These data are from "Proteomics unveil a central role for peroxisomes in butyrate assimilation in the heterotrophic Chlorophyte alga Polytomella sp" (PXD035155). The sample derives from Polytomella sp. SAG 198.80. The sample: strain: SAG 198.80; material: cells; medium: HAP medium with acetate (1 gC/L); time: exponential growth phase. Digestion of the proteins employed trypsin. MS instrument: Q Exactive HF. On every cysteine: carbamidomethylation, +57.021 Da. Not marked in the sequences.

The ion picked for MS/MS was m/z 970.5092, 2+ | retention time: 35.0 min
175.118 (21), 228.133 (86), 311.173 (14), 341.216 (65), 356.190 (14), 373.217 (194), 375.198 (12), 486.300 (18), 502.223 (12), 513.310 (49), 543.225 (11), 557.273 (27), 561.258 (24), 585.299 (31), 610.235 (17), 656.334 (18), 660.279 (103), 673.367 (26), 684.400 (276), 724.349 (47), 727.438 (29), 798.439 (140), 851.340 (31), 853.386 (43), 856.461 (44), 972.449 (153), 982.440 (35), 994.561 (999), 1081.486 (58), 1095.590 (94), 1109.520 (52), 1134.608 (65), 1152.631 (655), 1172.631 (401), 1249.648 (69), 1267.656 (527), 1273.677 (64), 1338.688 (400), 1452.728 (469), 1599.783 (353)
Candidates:
- VQLFNADGTPVNPTIPTR 0.99
Chemical formula: C86H138N24O27
Calculated monoisotopic mass: 1939.0163 Da
Precursor mass error: -6.4 ppm
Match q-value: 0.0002
Neutral mass: 1939.004 Da
Residues the ladder does not order: V1-Q2, G8-T9, P10-V11, P13-T14, P16-T17
Fragment annotation: y1 (175.12); b2 (228.13); b3 (341.22); y3-NH3 (356.19); y3 (373.22); internal LFN (375.20); y4 (486.30); b5-NH3 (585.30); b6-NH3 (656.33); b6 (673.37); y6 (684.40); y7 (798.44); y9 (994.56); y11 (1152.63); y12-H2O (1249.65); y12 (1267.66); y13 (1338.69); y14 (1452.73)